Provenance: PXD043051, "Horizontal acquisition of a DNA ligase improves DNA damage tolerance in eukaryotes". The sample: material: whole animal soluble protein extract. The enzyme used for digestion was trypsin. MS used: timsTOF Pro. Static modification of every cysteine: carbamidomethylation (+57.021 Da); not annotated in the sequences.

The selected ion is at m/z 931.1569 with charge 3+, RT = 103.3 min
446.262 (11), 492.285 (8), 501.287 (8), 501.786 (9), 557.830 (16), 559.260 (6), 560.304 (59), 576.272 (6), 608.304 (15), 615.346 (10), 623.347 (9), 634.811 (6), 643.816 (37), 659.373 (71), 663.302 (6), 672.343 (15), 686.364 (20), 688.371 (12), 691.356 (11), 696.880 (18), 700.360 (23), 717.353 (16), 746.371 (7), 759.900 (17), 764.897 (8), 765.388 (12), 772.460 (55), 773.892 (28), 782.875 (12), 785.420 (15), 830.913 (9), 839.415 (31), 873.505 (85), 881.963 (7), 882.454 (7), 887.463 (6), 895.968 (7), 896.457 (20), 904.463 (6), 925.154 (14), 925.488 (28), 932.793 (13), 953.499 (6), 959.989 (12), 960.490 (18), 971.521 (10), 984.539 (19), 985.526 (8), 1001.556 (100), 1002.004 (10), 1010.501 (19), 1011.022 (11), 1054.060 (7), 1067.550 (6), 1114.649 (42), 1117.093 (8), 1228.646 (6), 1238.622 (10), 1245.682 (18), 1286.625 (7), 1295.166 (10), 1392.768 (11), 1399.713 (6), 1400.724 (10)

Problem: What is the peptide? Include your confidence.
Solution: LWKEDLSVDEALFMLQTIVNELGK
Confidence: 99%

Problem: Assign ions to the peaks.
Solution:
y4: 446.262
y5: 560.304
y6: 659.373
y7: 772.460
y8: 873.505
y9: 1001.556
y9^2: 501.287
y10: 1114.649
y10^2: 557.830
y11: 1245.682
y11^2: 623.347
y12: 1392.768
y12^2: 696.880
b5: 672.343
b6: 785.420
b8: 971.521
b10^2: 608.304
b11: 1286.625
b11^2: 643.816
b12: 1399.713
b12^2: 700.360
b13^2: 773.892
b14^2: 839.415
b15^2: 895.968
b16^2: 959.989
b17^2: 1010.501
y9-NH3: 984.539
y9-H2O^2: 492.285
y11-NH3: 1228.646
y12-NH3^2: 688.371
b8-H2O: 953.499
b11-H2O^2: 634.811
b12-H2O^2: 691.356
b13-H2O^2: 764.897
b13-NH3^2: 765.388
b14-NH3^2: 830.913
b17-NH3^2: 1002.004
prec-H2O^3: 925.154
prec-NH3^3: 925.488
y9^2+i: 501.786
b16^2+i: 960.490

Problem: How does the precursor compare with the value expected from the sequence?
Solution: Computed m/z 931.1577, giving -0.9 ppm error.

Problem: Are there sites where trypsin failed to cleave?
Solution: After K3; 1 in total.

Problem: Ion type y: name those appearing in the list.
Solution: y4, y5, y6, y7, y8, y9, y10, y11 and y12.

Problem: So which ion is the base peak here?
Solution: You are looking at y9 at m/z 1001.556, which corresponds to the last 9 residues (QTIVNELGK), charge 1+.